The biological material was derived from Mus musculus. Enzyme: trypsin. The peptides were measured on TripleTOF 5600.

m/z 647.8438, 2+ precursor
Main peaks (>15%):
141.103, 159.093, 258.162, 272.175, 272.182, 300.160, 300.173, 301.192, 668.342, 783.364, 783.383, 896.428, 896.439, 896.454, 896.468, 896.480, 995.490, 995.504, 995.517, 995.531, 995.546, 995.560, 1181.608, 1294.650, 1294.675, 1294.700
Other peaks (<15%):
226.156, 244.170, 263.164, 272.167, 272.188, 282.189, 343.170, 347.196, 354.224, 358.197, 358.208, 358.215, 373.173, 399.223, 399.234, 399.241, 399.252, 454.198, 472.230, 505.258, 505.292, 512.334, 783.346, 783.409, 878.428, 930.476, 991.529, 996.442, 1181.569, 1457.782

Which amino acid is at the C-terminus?
K (lysine).

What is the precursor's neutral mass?
First m/z − 1.00728, then × 2: 1293.673 Da.

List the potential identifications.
{"IWVLDYFGGPK": "99%"}

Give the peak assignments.
mz,ion
159.093,imm. W
226.156,y2-H2O+
244.170,y2+
272.175,a2+
300.173,b2+
301.192,y3+
358.208,y4+
399.241,b3+
668.342,y6+
783.364,y7+
878.428,y8-H2O+
896.454,y8+
995.517,y9+
1181.608,y10+

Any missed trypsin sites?
No.

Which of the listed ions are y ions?
y2, y3, y4, y6, y7, y8, y9 and y10.

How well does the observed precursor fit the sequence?
The m/z should be 647.8452 in theory, so the error is -2.1 ppm.